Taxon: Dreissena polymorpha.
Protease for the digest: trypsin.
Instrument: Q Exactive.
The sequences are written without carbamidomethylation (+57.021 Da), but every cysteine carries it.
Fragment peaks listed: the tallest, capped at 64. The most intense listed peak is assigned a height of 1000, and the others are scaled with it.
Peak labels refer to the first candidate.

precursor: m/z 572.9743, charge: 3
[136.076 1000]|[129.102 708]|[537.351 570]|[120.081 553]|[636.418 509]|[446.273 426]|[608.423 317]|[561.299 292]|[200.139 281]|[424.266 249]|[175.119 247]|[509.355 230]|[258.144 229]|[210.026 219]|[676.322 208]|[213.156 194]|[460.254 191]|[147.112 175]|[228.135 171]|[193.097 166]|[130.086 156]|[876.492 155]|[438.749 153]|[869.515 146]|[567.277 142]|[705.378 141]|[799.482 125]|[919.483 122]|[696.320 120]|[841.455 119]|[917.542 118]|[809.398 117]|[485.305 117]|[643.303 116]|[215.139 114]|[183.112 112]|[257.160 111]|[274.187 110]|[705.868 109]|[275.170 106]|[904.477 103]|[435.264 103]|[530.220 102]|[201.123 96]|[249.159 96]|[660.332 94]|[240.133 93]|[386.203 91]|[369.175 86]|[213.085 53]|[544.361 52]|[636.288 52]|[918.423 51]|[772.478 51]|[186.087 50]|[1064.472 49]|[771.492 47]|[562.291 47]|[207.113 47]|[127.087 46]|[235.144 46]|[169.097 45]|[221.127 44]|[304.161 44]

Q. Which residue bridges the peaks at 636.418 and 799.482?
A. Delta = 163.064; match: tyrosine (Y) (residue mass 163.063).

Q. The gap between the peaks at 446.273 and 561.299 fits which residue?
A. The peaks are 115.026 apart, matching asparagine (N) with deamidation with residue mass 115.027.

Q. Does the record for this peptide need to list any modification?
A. Yes, the peptide has deamidation on N11.

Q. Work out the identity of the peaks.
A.
- 175.119: y1
- 446.273: y4
- 561.299: y5
- 676.322: y6
- 918.423: y8
- 424.266: b4
- 537.351: b5
- 636.418: b6
- 799.482: b7
- 1064.472: y9-NH3
- 509.355: a5
- 608.423: a6
- 136.076: immonium Y

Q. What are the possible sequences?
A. RGPLIVYNQDN(+0.98)GLTR
P(correct): 0.99

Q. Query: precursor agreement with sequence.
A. theoretical_mz=572.9724; error=+3.3 ppm.

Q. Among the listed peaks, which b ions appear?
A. b4, b5, b6 and b7.

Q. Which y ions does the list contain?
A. y1, y4, y5, y6 and y8.

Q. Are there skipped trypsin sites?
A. The sequence shows 1: after R1.